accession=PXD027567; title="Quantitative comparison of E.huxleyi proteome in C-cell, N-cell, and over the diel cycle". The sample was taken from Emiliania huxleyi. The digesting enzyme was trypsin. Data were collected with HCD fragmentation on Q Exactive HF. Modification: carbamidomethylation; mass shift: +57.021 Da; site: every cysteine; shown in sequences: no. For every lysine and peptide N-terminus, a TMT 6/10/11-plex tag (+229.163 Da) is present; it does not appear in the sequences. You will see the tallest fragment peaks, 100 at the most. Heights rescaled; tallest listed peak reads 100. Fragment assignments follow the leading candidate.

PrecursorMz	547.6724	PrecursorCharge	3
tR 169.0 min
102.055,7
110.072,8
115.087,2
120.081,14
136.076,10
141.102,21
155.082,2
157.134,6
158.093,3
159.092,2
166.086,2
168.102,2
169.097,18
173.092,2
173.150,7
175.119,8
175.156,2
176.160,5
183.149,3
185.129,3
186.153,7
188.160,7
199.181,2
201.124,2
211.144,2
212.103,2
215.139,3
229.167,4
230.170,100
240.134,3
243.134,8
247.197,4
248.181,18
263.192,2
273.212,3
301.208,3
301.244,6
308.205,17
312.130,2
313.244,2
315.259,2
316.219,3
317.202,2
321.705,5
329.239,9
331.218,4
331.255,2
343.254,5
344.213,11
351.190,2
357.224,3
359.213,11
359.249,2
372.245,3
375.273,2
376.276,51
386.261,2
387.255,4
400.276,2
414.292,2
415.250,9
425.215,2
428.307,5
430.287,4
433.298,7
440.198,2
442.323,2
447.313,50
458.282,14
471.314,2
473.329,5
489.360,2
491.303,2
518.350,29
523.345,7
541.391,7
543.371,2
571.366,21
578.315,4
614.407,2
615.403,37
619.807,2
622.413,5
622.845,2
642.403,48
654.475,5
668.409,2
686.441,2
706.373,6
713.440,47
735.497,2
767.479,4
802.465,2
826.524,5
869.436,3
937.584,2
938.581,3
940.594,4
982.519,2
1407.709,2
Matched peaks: 376.28 y(1) +K; 447.31 y(2) +A; 518.35 y(3) +A; 615.40 y(4) +P; 308.21 y(4) 2+; 686.44 y(5) +A; 359.21 b(1) +E; 458.28 b(2) +V; 571.37 b(3) +L; 642.40 b(4) +A; 713.44 b(5) +A; 826.52 b(6) +L; 359.25 y(1)-NH3; 491.30 y(8)-H2O 2+; 331.22 a(1); 430.29 a(2); 543.37 a(3); 614.41 a(4); 141.10 int AP-CO; 157.13 int LA-CO; 169.10 int AP; 185.13 int LA; 215.14 int LE-CO; 240.13 int APA; 243.13 int LE; 102.06 E immonium; 230.17 whole tag
Top candidate: EVLAALEAPAAK
Match probability: 99%
Other possibilities: none in contention
Modifications: only the fixed ones | Theoretical neutral mass: 1639.9915 Da | Intensity explained: 64% | Cleavages seen: 11 of 11 | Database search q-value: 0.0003 | Measured neutral mass: 1639.995 Da | Residues the ladder does not order: none